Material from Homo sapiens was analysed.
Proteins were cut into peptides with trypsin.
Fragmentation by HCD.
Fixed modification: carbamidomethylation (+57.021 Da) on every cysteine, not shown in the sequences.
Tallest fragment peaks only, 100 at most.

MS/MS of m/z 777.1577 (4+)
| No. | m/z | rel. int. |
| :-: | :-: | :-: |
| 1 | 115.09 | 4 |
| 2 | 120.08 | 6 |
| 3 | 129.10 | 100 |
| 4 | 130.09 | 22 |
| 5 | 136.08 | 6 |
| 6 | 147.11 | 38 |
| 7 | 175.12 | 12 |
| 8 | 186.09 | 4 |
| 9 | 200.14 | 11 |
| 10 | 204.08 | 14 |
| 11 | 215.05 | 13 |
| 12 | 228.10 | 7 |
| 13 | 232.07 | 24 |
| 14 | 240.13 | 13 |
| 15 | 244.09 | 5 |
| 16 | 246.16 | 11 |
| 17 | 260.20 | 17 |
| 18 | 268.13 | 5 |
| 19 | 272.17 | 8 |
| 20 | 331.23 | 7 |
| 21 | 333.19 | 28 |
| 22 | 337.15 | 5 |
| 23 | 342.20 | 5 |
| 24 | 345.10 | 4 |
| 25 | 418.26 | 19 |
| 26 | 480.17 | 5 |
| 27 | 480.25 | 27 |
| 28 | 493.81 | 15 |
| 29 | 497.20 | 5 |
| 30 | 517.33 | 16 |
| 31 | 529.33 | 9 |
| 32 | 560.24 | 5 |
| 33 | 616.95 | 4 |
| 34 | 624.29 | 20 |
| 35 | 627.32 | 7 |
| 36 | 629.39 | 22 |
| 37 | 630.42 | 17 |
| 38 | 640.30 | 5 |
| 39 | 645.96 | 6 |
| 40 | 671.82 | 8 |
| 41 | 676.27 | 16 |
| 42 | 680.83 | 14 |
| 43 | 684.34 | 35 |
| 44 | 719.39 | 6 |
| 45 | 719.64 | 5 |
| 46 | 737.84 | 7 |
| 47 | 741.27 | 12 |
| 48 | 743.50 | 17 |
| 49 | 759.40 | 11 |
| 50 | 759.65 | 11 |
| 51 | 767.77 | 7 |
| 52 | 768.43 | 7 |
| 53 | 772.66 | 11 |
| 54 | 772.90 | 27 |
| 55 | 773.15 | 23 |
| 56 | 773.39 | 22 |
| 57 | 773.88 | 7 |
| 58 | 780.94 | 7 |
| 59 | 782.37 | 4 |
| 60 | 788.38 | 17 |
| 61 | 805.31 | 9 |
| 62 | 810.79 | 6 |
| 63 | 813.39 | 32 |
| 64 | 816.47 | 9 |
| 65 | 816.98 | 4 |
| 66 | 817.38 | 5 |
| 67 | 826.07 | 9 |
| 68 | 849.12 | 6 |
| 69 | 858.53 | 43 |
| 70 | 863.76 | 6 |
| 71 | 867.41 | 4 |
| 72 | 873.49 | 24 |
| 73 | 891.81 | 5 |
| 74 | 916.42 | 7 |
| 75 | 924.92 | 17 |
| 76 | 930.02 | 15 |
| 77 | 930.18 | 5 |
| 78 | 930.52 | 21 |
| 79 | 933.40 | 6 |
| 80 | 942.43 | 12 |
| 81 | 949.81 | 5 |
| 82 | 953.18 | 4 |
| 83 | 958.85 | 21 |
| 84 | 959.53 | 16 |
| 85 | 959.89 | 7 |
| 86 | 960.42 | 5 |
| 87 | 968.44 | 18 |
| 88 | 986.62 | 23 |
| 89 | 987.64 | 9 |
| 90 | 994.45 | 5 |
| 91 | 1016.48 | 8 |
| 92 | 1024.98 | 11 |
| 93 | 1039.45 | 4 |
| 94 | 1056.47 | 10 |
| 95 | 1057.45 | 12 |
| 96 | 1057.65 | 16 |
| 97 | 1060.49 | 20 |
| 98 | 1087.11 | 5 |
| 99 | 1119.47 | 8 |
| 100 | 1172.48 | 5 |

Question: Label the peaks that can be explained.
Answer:
mz,ion
147.11,y1
260.20,y2
331.23,y3
418.26,y4
517.33,y5
630.42,y6
743.50,y7
858.53,y8
986.62,y9
493.81,y9²⁺
1057.65,y10
529.33,y10²⁺
629.39,y12²⁺
780.94,y15²⁺
816.47,y16²⁺
873.49,y17²⁺
930.02,y18²⁺
1087.11,y21²⁺
767.77,y22³⁺
810.79,y23³⁺
849.12,y24³⁺
958.85,y27³⁺
719.39,y27⁴⁺
759.40,y28⁴⁺
232.07,b2
676.27,b6
805.31,b7
933.40,b8
1119.47,b10
560.24,b10²⁺
624.29,b11²⁺
680.83,b12²⁺
737.84,b13²⁺
867.41,b16²⁺
924.92,b17²⁺
616.95,b17³⁺
968.44,b18²⁺
645.96,b18³⁺
1024.98,b19²⁺
1060.49,b20²⁺
788.38,b22³⁺
826.07,b23³⁺
863.76,b24³⁺
129.10,y1-H2O
130.09,y1-NH3
671.82,b12-H2O²⁺
916.42,b17-NH3²⁺
204.08,a2
772.66,parent-H2O⁴⁺
772.90,parent-NH3⁴⁺
186.09,internal NA
200.14,internal AK
342.20,internal DLI
719.64,y27⁴⁺+i
759.65,y28⁴⁺+i
773.15,parent-NH3⁴⁺+i
930.52,y18²⁺+i

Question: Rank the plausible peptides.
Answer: ACSNKDEKGEKINASTDSLAKDLIVSALK, confident